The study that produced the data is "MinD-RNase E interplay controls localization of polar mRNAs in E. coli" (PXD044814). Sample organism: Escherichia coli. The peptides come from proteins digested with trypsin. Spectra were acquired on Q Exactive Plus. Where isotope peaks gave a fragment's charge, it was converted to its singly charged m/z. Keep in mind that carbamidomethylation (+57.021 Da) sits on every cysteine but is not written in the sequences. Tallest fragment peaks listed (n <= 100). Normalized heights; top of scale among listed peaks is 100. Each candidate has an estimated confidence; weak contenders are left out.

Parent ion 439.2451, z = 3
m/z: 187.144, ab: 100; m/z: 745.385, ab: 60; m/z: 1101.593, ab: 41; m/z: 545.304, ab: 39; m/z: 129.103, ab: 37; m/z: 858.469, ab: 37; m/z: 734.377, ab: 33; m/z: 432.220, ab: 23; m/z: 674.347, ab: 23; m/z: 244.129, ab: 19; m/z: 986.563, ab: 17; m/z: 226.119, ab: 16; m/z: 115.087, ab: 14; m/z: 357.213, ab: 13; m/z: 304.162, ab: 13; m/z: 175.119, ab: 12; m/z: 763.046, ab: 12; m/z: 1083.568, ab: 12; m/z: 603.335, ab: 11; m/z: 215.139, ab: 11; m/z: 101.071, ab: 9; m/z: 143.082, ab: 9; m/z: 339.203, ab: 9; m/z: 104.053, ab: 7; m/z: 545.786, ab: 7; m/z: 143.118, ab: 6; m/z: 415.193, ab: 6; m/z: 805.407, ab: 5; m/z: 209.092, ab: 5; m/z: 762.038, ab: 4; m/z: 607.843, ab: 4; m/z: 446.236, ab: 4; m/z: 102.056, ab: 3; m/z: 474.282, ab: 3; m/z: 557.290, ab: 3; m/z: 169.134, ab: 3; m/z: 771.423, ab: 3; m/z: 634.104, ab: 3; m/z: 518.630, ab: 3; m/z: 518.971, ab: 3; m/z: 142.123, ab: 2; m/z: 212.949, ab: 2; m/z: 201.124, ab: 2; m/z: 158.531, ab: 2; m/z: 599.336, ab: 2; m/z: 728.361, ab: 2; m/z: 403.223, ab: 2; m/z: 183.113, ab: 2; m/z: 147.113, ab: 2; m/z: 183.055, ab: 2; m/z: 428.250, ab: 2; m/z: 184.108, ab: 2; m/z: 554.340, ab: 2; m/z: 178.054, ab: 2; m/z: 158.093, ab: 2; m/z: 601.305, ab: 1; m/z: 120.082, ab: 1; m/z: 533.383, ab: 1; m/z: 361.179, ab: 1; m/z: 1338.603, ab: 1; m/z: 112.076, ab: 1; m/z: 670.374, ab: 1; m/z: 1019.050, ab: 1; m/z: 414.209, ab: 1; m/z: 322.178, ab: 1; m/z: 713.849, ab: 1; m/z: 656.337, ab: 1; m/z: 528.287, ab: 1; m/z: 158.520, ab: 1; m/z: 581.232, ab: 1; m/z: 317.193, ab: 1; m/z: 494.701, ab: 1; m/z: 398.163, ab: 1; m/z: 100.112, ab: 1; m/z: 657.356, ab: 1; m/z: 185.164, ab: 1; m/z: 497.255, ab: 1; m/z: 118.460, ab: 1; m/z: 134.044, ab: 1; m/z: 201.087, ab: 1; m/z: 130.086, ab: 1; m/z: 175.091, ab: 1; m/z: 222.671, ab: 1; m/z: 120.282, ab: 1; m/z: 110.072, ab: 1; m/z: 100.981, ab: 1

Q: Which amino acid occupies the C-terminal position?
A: That is arginine (R).

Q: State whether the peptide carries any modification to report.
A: The answer is no.

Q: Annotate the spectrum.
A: y1 +R (175.119) | y2 +E (304.162) | y3 +Q (432.220) | y4 +L (545.304) | y5 +E (674.347) | y6 +A (745.385) | y7 +L (858.469) | y8 +K (986.563) | y9 +D (1101.593) | y10²⁺ +I (607.843) | b2 +TI (215.139) | b7 (771.423) | y1-NH3 (158.093) | y3-H2O (414.209) | y3-NH3 (415.193) | y5-H2O (656.337) | y6-NH3 (728.361) | a2 (187.144) | internal AE (201.087) | internal DK (244.129) | internal IDK (357.213) | internal DKLA (428.250) | imm Q (101.071) | imm E (102.056)

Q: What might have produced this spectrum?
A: TIDKLAELQER
Confidence in the match: 0.99

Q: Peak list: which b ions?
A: b2 and b7.

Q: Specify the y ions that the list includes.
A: y1, y2, y3, y4, y5, y6, y7, y8, y9 and y10.